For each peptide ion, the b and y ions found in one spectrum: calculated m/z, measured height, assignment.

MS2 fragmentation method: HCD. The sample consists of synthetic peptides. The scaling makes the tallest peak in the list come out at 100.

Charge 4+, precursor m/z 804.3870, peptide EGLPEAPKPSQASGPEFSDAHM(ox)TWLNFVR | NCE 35
1. 175.119[58] y1
2. 187.071[100] b2
3. 274.187[14] y2
4. 300.155[10] b3
5. 421.256[11] y3
6. 535.299[36] y4
7. 603.312[5] b12²⁺
8. 610.306[17] y9²⁺
9. 645.824[8] y10²⁺
10. 648.383[40] y5
11. 746.854[9] y12²⁺
12. 788.386[21] b16²⁺
13. 820.388[14] y13²⁺
14. 834.462[58] y6
15. 933.436[11] y15²⁺
16. 935.510[83] y7
17. 961.946[9] y16²⁺
18. 962.950[5] b19²⁺
19. 972.464[6] y26³⁺
20. 1005.462[6] y17²⁺
21. 1082.545[24] y8
22. 1197.053[10] y21²⁺
23. 1219.604[14] y9
24. 1290.641[13] y10
25. 1405.668[6] y11
26. 1575.765[8] b16

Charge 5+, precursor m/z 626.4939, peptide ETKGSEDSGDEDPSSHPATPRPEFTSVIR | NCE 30
1. 175.119[3] y1
2. 231.098[1] b2
3. 359.193[1] b3
4. 374.161[1] b7²⁺
5. 416.214[1] b4
6. 417.677[1] b8²⁺
7. 474.303[1] y4
8. 474.761[1] y8²⁺
9. 490.940[3] y13³⁺
10. 503.246[1] b5
11. 503.702[1] b10²⁺
12. 536.627[4] y14³⁺
13. 565.637[3] y15³⁺
14. 594.648[6] y16³⁺
15. 601.338[4] y10²⁺
16. 626.999[100] y17³⁺
17. 632.289[1] b6
18. 651.862[3] y11²⁺
19. 665.341[12] y18³⁺
20. 687.380[2] y12²⁺
21. 708.355[7] y19³⁺
22. 722.420[1] y6
23. 735.907[48] y13²⁺
24. 746.698[7] y20³⁺
25. 765.705[11] y21³⁺
26. 794.716[3] y22³⁺
27. 804.436[5] y14²⁺
28. 834.348[1] b8
29. 847.952[3] y15²⁺
30. 891.468[4] y16²⁺
31. 939.995[5] y17²⁺
32. 948.515[1] y8
33. 997.508[1] y18²⁺
34. 1006.396[1] b10

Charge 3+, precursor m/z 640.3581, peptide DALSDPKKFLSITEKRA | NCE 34
1. 187.071[49] b2
2. 246.156[4] y2
3. 300.155[22] b3
4. 302.674[8] y5²⁺
5. 359.216[4] y6²⁺
6. 374.251[26] y3
7. 387.187[5] b4
8. 402.732[7] y7²⁺
9. 459.274[5] y8²⁺
10. 501.766[1] b9²⁺
11. 502.214[2] b5
12. 503.294[14] y4
13. 532.809[2] y9²⁺
14. 558.308[2] b10²⁺
15. 596.856[12] y10²⁺
16. 604.341[60] y5
17. 658.366[1] b12²⁺
18. 660.904[7] y11²⁺
19. 709.430[100] y12²⁺
20. 717.425[23] y6
21. 766.943[8] y13²⁺
22. 804.457[55] y7
23. 810.459[46] y14²⁺
24. 855.457[4] b8
25. 867.001[20] y15²⁺
26. 917.541[20] y8
27. 1002.525[3] b9
28. 1064.610[23] y9
29. 1192.705[11] y10

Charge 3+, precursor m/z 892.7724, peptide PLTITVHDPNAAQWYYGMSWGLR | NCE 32
1. 175.119[22] y1
2. 211.144[40] b2
3. 312.192[25] b3
4. 345.224[11] y3
5. 425.276[4] b4
6. 439.243[5] b8²⁺
7. 531.304[18] y4
8. 544.790[19] b10²⁺
9. 580.309[25] b11²⁺
10. 615.828[12] b12²⁺
11. 618.336[27] y5
12. 679.857[26] b13²⁺
13. 749.376[20] y6
14. 762.451[8] b7
15. 772.896[14] b14²⁺
16. 806.398[84] y7
17. 877.478[30] b8
18. 969.461[100] y8
19. 1088.573[5] b10
20. 1132.524[69] y9
21. 1159.611[11] b11
22. 1230.648[24] b12
23. 1318.604[39] y10
24. 1358.706[23] b13
25. 1446.662[11] y11

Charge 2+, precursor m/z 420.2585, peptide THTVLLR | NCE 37
1. 175.119[75] y1
2. 239.114[81] b2
3. 288.203[10] y2
4. 340.162[5] b3
5. 369.735[6] y6²⁺
6. 401.287[15] y3
7. 500.355[41] y4
8. 601.403[100] y5

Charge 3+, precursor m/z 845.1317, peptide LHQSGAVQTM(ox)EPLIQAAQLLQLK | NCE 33
1. 147.113[51] y1
2. 251.150[59] b2
3. 260.197[31] y2
4. 347.188[10] b7²⁺
5. 379.209[20] b3
6. 388.255[31] y3
7. 407.263[11] y7²⁺
8. 461.741[19] b9²⁺
9. 466.241[12] b4
10. 501.340[45] y4
11. 594.299[55] b6
12. 599.780[29] b11²⁺
13. 614.424[32] y5
14. 648.306[35] b12²⁺
15. 668.422[36] y12²⁺
16. 693.368[100] b7
17. 704.848[25] b13²⁺
18. 742.482[27] y6
19. 761.390[13] b14²⁺
20. 813.519[66] y7
21. 884.556[83] y8
22. 922.474[24] b9
23. 1012.615[94] y9
24. 1069.510[19] b10
25. 1125.699[51] y10
26. 1198.552[64] b11
27. 1335.836[76] y12
28. 1408.689[20] b13